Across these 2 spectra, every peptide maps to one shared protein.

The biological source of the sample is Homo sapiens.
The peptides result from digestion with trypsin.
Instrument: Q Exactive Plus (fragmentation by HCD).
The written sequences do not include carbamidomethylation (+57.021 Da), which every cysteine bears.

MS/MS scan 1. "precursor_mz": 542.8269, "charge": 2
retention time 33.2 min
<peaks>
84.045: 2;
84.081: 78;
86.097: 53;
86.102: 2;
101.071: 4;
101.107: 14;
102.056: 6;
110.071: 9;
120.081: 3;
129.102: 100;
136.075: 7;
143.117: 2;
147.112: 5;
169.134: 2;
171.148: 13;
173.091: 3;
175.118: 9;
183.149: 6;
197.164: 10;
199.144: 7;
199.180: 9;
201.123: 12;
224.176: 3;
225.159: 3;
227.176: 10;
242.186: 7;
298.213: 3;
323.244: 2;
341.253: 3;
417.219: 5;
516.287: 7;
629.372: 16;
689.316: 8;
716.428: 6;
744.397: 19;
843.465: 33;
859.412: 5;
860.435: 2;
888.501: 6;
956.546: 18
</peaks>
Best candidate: KLVDLVNQR (99%)
Fragment ions:
mz,ion
84.08,immonium K-NH3
86.10,immonium L/I
843.47,y7
744.40,y6
956.55,y8
629.37,y5
101.11,a1
175.12,y1
516.29,y4
242.19,b2
417.22,y3
101.07,immonium Q
225.16,b2-NH3
224.18,b2-H2O
341.25,b3
323.24,b3-H2O
84.05,immonium Q-NH3

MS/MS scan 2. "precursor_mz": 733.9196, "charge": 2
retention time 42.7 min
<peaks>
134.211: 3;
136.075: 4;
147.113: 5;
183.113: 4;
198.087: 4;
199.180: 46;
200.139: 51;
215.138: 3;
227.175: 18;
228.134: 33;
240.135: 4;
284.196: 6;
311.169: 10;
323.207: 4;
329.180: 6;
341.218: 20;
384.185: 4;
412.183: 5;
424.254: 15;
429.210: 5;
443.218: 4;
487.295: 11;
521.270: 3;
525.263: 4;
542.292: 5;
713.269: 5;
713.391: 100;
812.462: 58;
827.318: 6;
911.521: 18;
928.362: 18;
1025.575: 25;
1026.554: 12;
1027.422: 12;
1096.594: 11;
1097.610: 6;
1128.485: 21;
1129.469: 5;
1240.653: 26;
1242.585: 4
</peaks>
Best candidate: LLGSANVVPEALQR (99%)
Fragment ions:
mz,ion
713.39,y6
812.46,y7
199.18,a2
1240.65,y12
1025.58,y9
227.18,b2
911.52,y8
424.25,b5-H2O
1096.59,y10
487.30,y4
284.20,b3
329.18,int. LGSA

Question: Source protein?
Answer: [F-actin]-monooxygenase MICAL1 (MICAL1, Q8TDZ2).

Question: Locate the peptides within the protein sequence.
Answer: LLGSANVVPEALQR (319-332), KLVDLVNQR (1036-1044).

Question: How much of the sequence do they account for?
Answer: covered=23; length=1067 residues; coverage=2%